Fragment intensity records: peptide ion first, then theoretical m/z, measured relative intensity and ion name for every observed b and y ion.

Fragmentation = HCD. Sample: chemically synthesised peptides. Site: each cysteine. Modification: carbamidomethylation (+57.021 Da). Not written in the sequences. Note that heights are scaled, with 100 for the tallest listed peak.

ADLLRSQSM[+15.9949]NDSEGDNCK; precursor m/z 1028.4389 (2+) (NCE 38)
m/z: 307.143 intensity: 100 assignment: y2
m/z: 593.235 intensity: 62 assignment: y5
m/z: 421.186 intensity: 60 assignment: y3
m/z: 809.309 intensity: 33 assignment: y7
m/z: 569.341 intensity: 33 assignment: b5
m/z: 784.431 intensity: 32 assignment: b7
m/z: 300.155 intensity: 31 assignment: b3
m/z: 147.113 intensity: 28 assignment: y1
m/z: 871.463 intensity: 20 assignment: b8
m/z: 1247.568 intensity: 16 assignment: b11
m/z: 722.277 intensity: 10 assignment: y6
m/z: 656.373 intensity: 7 assignment: b6
m/z: 1018.499 intensity: 7 assignment: b9
m/z: 1038.379 intensity: 7 assignment: y9
m/z: 935.407 intensity: 6 assignment: y16^2
m/z: 924.336 intensity: 5 assignment: y8

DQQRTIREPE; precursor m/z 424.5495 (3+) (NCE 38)
m/z: 514.778 intensity: 100 assignment: y8^2
m/z: 245.113 intensity: 70 assignment: y2
m/z: 530.257 intensity: 44 assignment: y4
m/z: 450.749 intensity: 35 assignment: y7^2
m/z: 744.389 intensity: 30 assignment: y6
m/z: 643.341 intensity: 24 assignment: y5
m/z: 449.746 intensity: 19 assignment: b7^2
m/z: 578.807 intensity: 18 assignment: y9^2
m/z: 148.060 intensity: 16 assignment: y1
m/z: 514.268 intensity: 14 assignment: b8^2
m/z: 244.093 intensity: 14 assignment: b2
m/z: 528.253 intensity: 6 assignment: b4
m/z: 629.300 intensity: 4 assignment: b5

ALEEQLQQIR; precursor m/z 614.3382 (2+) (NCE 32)
m/z: 1043.548 intensity: 100 assignment: y8
m/z: 914.505 intensity: 95 assignment: y7
m/z: 544.320 intensity: 87 assignment: y4
m/z: 657.404 intensity: 83 assignment: y5
m/z: 785.463 intensity: 80 assignment: y6
m/z: 185.128 intensity: 70 assignment: b2
m/z: 416.262 intensity: 45 assignment: y3
m/z: 175.119 intensity: 35 assignment: y1
m/z: 288.203 intensity: 27 assignment: y2
m/z: 314.171 intensity: 22 assignment: b3
m/z: 443.214 intensity: 9 assignment: b4
m/z: 571.272 intensity: 7 assignment: b5
m/z: 684.356 intensity: 6 assignment: b6
m/z: 393.235 intensity: 2 assignment: y6^2
m/z: 578.820 intensity: 2 assignment: y9^2
m/z: 457.756 intensity: 1 assignment: y7^2
m/z: 1156.632 intensity: 1 assignment: y9
m/z: 940.473 intensity: 1 assignment: b8
m/z: 1053.557 intensity: 1 assignment: b9

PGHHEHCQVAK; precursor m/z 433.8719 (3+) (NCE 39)
m/z: 147.113 intensity: 100 assignment: y1
m/z: 492.199 intensity: 79 assignment: b8^2
m/z: 428.169 intensity: 52 assignment: b7^2
m/z: 218.150 intensity: 49 assignment: y2
m/z: 605.308 intensity: 28 assignment: y5
m/z: 292.140 intensity: 25 assignment: b3
m/z: 558.242 intensity: 24 assignment: b5
m/z: 695.301 intensity: 21 assignment: b6
m/z: 155.081 intensity: 20 assignment: b2
m/z: 504.738 intensity: 17 assignment: y8^2
m/z: 348.154 intensity: 17 assignment: b6^2
m/z: 871.409 intensity: 14 assignment: y7
m/z: 855.331 intensity: 12 assignment: b7
m/z: 429.199 intensity: 12 assignment: b4
m/z: 742.366 intensity: 12 assignment: y6
m/z: 317.218 intensity: 12 assignment: y3
m/z: 1008.468 intensity: 10 assignment: y8

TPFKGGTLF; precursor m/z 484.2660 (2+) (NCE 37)
m/z: 166.086 intensity: 100 assignment: y1
m/z: 769.424 intensity: 14 assignment: y7
m/z: 199.108 intensity: 12 assignment: b2
m/z: 622.356 intensity: 10 assignment: y6
m/z: 689.362 intensity: 10 assignment: b7
m/z: 433.742 intensity: 9 assignment: y8^2
m/z: 588.314 intensity: 8 assignment: b6
m/z: 279.170 intensity: 7 assignment: y2
m/z: 346.176 intensity: 6 assignment: b3
m/z: 802.446 intensity: 5 assignment: b8
m/z: 866.477 intensity: 4 assignment: y8
m/z: 474.271 intensity: 3 assignment: b4
m/z: 531.293 intensity: 3 assignment: b5

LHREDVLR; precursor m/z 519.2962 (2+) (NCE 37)
m/z: 175.119 intensity: 100 assignment: y1
m/z: 651.321 intensity: 70 assignment: b5
m/z: 387.271 intensity: 46 assignment: y3
m/z: 750.389 intensity: 33 assignment: b6
m/z: 251.150 intensity: 31 assignment: b2
m/z: 863.473 intensity: 29 assignment: b7
m/z: 462.754 intensity: 24 assignment: y7^2
m/z: 631.341 intensity: 20 assignment: y5
m/z: 326.164 intensity: 20 assignment: b5^2
m/z: 502.298 intensity: 14 assignment: y4
m/z: 432.240 intensity: 10 assignment: b7^2
m/z: 375.698 intensity: 10 assignment: b6^2

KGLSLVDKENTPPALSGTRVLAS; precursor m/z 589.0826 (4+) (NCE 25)
m/z: 726.414 intensity: 100 assignment: b21^3
m/z: 725.899 intensity: 71 assignment: b14^2
m/z: 584.838 intensity: 49 assignment: y12^2
m/z: 790.442 intensity: 39 assignment: y8
m/z: 106.050 intensity: 38 assignment: y1
m/z: 782.441 intensity: 27 assignment: b15^2
m/z: 750.094 intensity: 25 assignment: b22^3
m/z: 703.410 intensity: 24 assignment: y7
m/z: 177.087 intensity: 20 assignment: y2
m/z: 593.327 intensity: 18 assignment: b11^2
m/z: 688.720 intensity: 11 assignment: b20^3
m/z: 641.854 intensity: 11 assignment: b12^2
m/z: 825.957 intensity: 6 assignment: b16^2
m/z: 646.388 intensity: 6 assignment: y6
m/z: 598.392 intensity: 5 assignment: b6
m/z: 395.725 intensity: 5 assignment: y8^2
m/z: 428.238 intensity: 4 assignment: b12^3
m/z: 499.324 intensity: 4 assignment: b5
m/z: 299.208 intensity: 4 assignment: b3
m/z: 460.589 intensity: 3 assignment: b13^3